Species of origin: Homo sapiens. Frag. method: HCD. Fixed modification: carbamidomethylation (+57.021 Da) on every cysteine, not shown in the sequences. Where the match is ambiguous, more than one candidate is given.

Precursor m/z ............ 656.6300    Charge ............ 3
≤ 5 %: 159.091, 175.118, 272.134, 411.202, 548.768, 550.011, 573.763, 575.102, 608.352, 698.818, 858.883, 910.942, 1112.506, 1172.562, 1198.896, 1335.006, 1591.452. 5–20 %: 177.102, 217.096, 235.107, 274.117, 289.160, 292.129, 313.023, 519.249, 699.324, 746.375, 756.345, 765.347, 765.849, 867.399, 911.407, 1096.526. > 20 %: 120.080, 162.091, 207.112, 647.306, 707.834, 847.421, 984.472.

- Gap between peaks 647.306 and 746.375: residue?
  Between the peaks lies a gap of 99.069, matching valine (V), for which the residue mass is 99.068.

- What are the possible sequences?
  FSGFDSTNQHTVQTENR [high]

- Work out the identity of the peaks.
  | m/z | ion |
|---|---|
| 175.12 | y1 |
| 289.16 | y2 |
| 519.25 | y4 |
| 647.31 | y5 |
| 746.38 | y6 |
| 847.42 | y7 |
| 984.47 | y8 |
| 707.83 | y12++ |
| 765.35 | y13++ |
| 867.40 | y15++ |
| 235.11 | b2 |
| 292.13 | b3 |
| 272.13 | y2-NH3 |
| 699.32 | y12-NH3++ |
| 756.35 | y13-H2O++ |
| 858.88 | y15-NH3++ |
| 217.10 | b2-H2O |
| 274.12 | b3-H2O |
| 207.11 | a2 |
| 120.08 | immonium F |
| 765.85 | y13++ isotope |

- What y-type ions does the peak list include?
  y1, y2, y4, y5, y6, y7, y8, y12, y13 and y15.

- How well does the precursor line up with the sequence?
  The error is -4.4 ppm relative to the theoretical m/z of 656.6329.